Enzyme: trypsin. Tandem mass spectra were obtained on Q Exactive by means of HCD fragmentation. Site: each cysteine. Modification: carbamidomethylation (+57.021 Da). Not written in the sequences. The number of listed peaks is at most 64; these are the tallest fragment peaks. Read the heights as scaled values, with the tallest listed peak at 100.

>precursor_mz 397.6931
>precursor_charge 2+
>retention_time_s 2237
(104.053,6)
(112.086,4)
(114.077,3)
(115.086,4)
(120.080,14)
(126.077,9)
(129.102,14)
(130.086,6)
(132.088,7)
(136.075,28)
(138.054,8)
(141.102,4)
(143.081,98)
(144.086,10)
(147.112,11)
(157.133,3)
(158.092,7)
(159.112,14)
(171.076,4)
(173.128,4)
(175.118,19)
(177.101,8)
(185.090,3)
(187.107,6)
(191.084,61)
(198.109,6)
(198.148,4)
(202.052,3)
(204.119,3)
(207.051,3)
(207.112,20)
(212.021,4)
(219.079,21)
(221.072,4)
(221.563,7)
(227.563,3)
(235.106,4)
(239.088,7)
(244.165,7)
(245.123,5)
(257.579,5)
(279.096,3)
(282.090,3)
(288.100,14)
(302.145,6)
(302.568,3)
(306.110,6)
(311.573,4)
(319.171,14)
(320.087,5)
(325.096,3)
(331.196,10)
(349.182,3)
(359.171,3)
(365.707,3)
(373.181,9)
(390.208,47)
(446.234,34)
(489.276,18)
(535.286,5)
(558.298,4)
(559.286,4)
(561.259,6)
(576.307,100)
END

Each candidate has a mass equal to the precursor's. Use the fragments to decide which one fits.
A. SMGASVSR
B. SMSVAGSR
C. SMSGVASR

Selected: B, SMSVAGSR.

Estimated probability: 99%
Ion assignments:
104.053	imm M
112.086	imm R-NH3
158.092	y1-NH3
159.112	internal SV-CO
175.118	y1
187.107	internal SV
191.084	a2
219.079	b2
245.123	y2-NH3
288.100	b3-H2O
302.145	y3-NH3
306.110	b3
319.171	y3
373.181	y4-NH3
390.208	y4
489.276	y5
558.298	y6-H2O
559.286	y6-NH3
576.307	y6